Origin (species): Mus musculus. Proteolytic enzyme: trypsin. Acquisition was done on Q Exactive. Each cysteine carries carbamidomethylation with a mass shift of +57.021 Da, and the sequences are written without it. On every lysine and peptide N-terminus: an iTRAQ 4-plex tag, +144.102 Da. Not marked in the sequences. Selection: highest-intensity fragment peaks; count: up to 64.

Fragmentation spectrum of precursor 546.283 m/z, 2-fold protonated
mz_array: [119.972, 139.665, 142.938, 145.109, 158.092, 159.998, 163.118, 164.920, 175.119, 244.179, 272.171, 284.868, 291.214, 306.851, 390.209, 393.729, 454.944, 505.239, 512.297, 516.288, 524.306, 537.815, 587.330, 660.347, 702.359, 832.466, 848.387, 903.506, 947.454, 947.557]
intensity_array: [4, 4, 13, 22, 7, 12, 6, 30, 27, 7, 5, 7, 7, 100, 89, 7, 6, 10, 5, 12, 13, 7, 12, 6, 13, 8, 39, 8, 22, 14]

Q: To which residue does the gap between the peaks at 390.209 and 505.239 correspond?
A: Here the gap is 115.030, a match for asparagine (N) with deamidation with its residue mass of 115.027.

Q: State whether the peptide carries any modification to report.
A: Yes - deamidation on N6.

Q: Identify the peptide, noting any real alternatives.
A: VSGQAN[Deamidated]AGSR
Chance of being right: 0.99

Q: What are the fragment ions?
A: 145.109: intact tag, 158.092: y1-NH3+, 175.119: y1+, 244.179: b1+, 390.209: y4+, 505.239: y5+, 516.288: b4+, 587.330: b5+, 702.359: b6+, 848.387: y9+

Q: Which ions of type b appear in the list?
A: b1, b4, b5 and b6.

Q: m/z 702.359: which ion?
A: m/z 702.359 corresponds to b6+, i.e. the first 6 residues (VSGQAN), charge 1+.

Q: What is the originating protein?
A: Testis-specific expressed protein 55 (Tex55, A6X8Z9), residues 51 to 60.